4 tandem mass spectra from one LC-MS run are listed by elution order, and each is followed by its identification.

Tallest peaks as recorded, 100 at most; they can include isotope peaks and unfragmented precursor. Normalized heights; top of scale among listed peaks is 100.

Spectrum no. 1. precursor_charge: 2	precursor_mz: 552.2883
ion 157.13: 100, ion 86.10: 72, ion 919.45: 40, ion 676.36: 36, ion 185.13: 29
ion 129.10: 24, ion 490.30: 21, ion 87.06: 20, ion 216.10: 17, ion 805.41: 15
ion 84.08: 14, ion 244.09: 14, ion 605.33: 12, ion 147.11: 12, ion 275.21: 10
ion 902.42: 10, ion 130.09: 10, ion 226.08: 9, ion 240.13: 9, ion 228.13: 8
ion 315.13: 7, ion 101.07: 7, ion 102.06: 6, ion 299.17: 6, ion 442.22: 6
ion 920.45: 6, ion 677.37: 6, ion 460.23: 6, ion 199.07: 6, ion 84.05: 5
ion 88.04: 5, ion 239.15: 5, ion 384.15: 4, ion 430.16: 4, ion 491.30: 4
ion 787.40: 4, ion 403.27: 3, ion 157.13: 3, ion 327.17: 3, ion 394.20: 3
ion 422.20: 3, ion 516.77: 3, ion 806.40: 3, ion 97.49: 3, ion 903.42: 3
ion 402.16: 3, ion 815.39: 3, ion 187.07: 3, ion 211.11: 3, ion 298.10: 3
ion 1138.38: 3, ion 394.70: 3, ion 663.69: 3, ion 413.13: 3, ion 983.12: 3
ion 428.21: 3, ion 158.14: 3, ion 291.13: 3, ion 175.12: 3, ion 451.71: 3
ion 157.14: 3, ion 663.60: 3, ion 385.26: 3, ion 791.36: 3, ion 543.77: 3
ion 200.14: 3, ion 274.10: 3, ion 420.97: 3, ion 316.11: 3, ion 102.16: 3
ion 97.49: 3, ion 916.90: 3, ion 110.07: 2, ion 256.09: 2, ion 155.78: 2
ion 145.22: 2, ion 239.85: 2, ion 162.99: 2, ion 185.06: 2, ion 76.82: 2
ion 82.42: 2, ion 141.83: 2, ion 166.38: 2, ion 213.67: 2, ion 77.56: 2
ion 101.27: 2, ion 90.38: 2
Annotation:
147.11: y1+
275.21: y2+
403.27: y3+
490.30: y4+
605.33: y5+
676.36: y6+
805.41: y7+
919.45: y8+
460.23: y8++
516.77: y9++
185.13: b2+
299.17: b3+
428.21: b4+
129.10: y1-H2O+
130.09: y1-NH3+
385.26: y3-H2O+
787.40: y7-H2O+
394.20: y7-H2O++
902.42: y8-NH3+
451.71: y8-NH3++
157.13: a2+
543.77: precursor-NH3++
187.07: AD internal
200.14: LN-CO internal
216.10: SQ internal
226.08: NE-H2O internal
228.13: LN internal
244.09: NE internal
256.09: ADS-H2O internal
274.10: ADS internal
298.10: EAD-H2O internal
315.13: NEA internal
316.11: EAD internal
402.16: ADSQ internal
430.16: NEAD internal
84.05: immonium E-H2O
84.08: immonium K-NH3
86.10: immonium L/I
87.06: immonium N
88.04: immonium D
101.07: immonium Q
102.06: immonium E
158.14: a2+ iso1
394.70: y7-H2O++ iso1
491.30: y4+ iso1
677.37: y6+ iso1
806.40: y7+ iso1
903.42: y8-NH3+ iso1
920.45: y8+ iso1
First choice: ALNEADSQKK
Probability correct: 99%

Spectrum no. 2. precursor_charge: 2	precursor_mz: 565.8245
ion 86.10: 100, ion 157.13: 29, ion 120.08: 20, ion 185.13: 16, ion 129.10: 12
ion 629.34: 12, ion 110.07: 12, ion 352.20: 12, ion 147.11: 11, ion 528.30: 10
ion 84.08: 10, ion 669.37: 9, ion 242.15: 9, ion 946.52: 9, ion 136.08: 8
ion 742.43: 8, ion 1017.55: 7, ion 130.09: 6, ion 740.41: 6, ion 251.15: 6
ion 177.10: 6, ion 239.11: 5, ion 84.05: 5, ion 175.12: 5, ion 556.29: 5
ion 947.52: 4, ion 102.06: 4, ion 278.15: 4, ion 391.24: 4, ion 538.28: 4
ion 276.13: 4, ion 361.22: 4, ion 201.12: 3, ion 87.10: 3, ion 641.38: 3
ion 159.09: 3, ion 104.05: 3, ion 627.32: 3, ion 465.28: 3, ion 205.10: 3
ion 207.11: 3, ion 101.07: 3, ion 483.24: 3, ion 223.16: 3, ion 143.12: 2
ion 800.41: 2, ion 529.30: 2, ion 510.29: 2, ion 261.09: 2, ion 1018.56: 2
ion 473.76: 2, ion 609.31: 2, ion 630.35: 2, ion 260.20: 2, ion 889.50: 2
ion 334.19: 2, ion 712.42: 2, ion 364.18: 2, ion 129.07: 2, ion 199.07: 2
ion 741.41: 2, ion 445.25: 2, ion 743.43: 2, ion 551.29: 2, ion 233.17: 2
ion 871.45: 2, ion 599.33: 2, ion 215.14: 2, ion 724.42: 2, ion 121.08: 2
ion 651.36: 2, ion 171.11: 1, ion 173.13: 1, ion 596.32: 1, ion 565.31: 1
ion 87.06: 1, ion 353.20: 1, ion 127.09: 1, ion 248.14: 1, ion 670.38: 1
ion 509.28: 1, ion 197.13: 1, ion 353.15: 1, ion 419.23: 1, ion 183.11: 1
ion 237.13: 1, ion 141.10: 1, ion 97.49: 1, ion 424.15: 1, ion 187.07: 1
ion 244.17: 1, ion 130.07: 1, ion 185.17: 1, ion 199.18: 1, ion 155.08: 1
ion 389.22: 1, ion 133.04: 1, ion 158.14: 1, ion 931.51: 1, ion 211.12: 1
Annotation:
147.11: y1+
278.15: y2+
391.24: y3+
528.30: y4+
629.34: y5+
742.43: y6+
889.50: y7+
445.25: y7++
946.52: y8+
473.76: y8++
1017.55: y9+
509.28: y9++
185.13: b2+
242.15: b3+
389.22: b4+
740.41: b7+
129.10: y1-H2O+
130.09: y1-NH3+
510.29: y4-H2O+
724.42: y6-H2O+
157.13: a2+
361.22: a4+
712.42: a7+
101.07: AG-CO internal
129.07: AG internal
177.10: GF-CO internal
197.13: IT-H2O internal
205.10: GF internal
211.12: TH-CO internal
215.14: IT internal
223.16: HL-CO internal
239.11: TH internal
251.15: HL internal
276.13: AGF internal
334.19: ITH-H2O internal
352.20: ITH internal
419.23: GFIT internal
465.28: ITHL internal
483.24: THLM internal
84.08: immonium K-NH3
86.10: immonium L/I
104.05: immonium M
110.07: immonium H
120.08: immonium F
87.10: immonium L/I iso1
121.08: immonium F iso1
158.14: a2+ iso1
353.20: ITH internal iso1
529.30: y4+ iso1
630.35: y5+ iso1
741.41: b7+ iso1
743.43: y6+ iso1
947.52: y8+ iso1
1018.56: y9+ iso1
First choice: IAGFITHLMK
Probability correct: 99%

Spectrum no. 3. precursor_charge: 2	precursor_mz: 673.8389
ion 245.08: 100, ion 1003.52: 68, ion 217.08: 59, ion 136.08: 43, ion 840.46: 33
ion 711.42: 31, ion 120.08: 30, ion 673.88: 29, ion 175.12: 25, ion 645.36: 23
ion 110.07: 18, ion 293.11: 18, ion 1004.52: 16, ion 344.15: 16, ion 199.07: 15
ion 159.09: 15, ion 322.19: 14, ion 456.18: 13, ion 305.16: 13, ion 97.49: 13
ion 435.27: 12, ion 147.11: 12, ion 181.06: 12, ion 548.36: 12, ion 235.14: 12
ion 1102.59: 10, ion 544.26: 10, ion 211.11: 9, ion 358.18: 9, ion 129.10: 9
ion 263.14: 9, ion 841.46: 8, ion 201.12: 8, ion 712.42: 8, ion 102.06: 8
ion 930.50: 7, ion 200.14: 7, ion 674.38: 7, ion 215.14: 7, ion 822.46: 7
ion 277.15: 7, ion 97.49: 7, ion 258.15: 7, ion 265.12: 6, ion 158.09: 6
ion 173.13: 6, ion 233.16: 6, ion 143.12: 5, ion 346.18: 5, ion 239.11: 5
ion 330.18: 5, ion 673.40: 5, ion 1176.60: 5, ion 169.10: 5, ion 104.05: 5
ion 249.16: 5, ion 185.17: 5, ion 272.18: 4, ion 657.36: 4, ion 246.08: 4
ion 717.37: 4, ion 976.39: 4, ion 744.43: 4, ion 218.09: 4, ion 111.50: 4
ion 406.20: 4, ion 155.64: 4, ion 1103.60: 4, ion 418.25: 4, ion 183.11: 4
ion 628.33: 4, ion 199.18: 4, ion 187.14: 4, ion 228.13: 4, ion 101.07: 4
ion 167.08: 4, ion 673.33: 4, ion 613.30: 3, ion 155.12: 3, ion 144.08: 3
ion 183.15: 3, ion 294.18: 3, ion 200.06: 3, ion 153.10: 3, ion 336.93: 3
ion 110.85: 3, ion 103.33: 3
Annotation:
175.12: y1+
322.19: y2+
435.27: y3+
548.36: y4+
711.42: y5+
840.46: y6+
1003.52: y7+
1102.59: y8+
245.08: b2+
344.15: b3+
158.09: y1-NH3+
305.16: y2-NH3+
418.25: y3-NH3+
822.46: y6-H2O+
217.08: a2+
235.14: VY-CO internal
249.16: YI-CO internal
263.14: VY internal
265.12: YE-CO internal
277.15: YI internal
293.11: YE internal
406.20: EYI internal
456.18: YEY internal
102.06: immonium E
120.08: immonium F
136.08: immonium Y
218.09: a2+ iso1
246.08: b2+ iso1
712.42: y5+ iso1
841.46: y6+ iso1
1004.52: y7+ iso1
1103.60: y8+ iso1
First choice: DEVYEYIIFR
Probability correct: 99%

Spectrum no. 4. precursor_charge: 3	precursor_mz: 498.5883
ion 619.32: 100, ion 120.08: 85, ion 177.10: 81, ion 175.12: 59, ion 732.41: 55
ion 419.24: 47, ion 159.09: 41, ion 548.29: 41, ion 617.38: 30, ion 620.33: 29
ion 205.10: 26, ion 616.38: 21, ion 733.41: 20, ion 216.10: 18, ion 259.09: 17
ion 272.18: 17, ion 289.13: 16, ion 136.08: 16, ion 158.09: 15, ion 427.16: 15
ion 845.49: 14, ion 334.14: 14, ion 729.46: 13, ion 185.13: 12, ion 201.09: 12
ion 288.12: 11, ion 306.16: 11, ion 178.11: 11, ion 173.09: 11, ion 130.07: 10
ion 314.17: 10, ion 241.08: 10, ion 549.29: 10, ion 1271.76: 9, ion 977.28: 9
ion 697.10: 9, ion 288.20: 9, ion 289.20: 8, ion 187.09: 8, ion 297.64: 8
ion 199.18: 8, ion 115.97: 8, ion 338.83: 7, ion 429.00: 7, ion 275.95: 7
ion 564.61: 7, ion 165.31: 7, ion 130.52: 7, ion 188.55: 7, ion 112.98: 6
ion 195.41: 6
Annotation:
175.12: y1+
306.16: y2+
419.24: y3+
548.29: y4+
619.32: y5+
732.41: y6+
845.49: y7+
205.10: b2+
334.14: b3+
158.09: y1-NH3+
289.13: y2-NH3+
187.09: b2-H2O+
177.10: a2+
173.09: AE-CO internal
185.13: LA internal
201.09: AE internal
241.08: EE-H2O internal
259.09: EE internal
314.17: LAE internal
120.08: immonium F
159.09: immonium W
178.11: a2+ iso1
549.29: y4+ iso1
620.33: y5+ iso1
733.41: y6+ iso1
First choice: GFEEWLLAELMR
Probability correct: 99%

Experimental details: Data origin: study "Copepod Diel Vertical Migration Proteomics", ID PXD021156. The study examines how daily physiological rhythms and diel vertical migration affect the metabolism of the subtropical copepod Pleuromamma xiphias. Individual copepods were collected in plankton tows at different times of day, representing different phases of migration, and were analysed by label-free proteomics with repeat injections. Digestion: trypsin. MS instrument: Q Exactive | fragmentation: HCD.